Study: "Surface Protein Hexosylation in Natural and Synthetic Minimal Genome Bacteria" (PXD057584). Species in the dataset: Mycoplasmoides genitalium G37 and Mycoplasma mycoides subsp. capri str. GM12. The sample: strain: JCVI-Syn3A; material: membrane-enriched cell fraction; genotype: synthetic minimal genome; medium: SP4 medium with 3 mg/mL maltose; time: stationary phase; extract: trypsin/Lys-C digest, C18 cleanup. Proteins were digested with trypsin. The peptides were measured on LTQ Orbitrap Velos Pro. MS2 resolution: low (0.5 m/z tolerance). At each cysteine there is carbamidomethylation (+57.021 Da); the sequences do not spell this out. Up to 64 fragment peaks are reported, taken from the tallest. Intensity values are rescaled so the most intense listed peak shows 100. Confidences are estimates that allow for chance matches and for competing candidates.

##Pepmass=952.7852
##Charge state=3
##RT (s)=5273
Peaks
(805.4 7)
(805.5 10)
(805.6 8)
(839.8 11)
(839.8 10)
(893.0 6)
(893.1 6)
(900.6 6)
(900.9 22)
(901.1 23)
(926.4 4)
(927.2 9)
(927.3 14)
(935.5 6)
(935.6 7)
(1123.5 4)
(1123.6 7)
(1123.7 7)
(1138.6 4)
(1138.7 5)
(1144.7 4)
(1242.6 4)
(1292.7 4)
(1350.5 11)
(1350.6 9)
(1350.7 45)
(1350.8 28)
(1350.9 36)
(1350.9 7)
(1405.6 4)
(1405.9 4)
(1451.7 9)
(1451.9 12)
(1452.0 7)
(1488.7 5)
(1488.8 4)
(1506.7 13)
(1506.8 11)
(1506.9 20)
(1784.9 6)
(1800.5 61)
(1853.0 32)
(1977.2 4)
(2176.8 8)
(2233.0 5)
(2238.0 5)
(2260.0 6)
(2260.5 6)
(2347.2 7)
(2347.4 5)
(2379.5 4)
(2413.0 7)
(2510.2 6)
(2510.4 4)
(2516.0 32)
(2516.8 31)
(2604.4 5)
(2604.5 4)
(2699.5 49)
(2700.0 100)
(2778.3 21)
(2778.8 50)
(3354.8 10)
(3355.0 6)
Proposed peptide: TYVNDHGVADLGYTPDGEFPVVYAEK - probable
PTMs: none
Formula: C130H186N30O43
Calculated mass: 2855.3290 Da
Mass error: +1.7 ppm
Matched intensity: 16%
Cleavages seen: 8 of 25
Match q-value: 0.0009
Protein: Dipeptidase family protein (TS59_0605, A0AAE2EJ09)
Location: 163-188
Stretches of unproven order: T1-D10, L11-G12, P15-D16, G17-F19, P20-V22, A24-K26
Annotation: 805.5 = y7; 893.1 = y16++; 935.6 = y8-NH3; 1123.7 = y21-H2O++; 1138.7 = y10; 1242.6 = b12; 1350.7 = y12; 1405.6 = b13; 1451.9 = y13; 1488.7 = b14-H2O; 1506.9 = b14; 1784.9 = y16; 2347.2 = b22; 2510.2 = b23